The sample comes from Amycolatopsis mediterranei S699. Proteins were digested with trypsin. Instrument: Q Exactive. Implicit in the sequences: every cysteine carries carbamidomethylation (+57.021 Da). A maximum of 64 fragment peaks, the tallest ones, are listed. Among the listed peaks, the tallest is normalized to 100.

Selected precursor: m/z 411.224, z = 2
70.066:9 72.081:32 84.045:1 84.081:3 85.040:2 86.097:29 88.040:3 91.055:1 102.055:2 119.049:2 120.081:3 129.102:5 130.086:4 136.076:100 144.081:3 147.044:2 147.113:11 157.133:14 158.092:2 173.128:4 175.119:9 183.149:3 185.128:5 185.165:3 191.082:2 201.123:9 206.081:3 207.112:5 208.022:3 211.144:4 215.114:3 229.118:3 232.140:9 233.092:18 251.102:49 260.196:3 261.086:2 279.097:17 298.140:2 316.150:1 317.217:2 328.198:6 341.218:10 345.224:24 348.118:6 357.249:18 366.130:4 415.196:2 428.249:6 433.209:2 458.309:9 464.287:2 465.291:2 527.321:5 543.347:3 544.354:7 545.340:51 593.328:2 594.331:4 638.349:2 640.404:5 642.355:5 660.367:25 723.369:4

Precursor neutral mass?
A neutral mass of 820.433 Da follows from (m/z − 1.00728) × 2.

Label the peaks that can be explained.
imm(P) = 70.066, imm(V) = 72.081, imm(K-NH3) = 84.081, imm(L/I) = 86.097, a1 = 88.040, y1-H2O = 129.102, y1-NH3 = 130.086, imm(Y) = 136.076, y1 = 147.113, internal-PL-CO = 183.149, internal-PL = 211.144, a2 = 251.102, y2 = 260.196, b2-H2O = 261.086, b2 = 279.097, b3-H2O = 348.118, y3 = 357.249, b3 = 366.130, y5 = 543.347

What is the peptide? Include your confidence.
- DYSVPLK, 95%
Likely also present: YDSILGR, 2+, precursor 412.22. Ions: y1 = 175.119, y2 = 232.140, y3 = 345.224, y4 = 458.309, y5 = 545.340, y6 = 660.367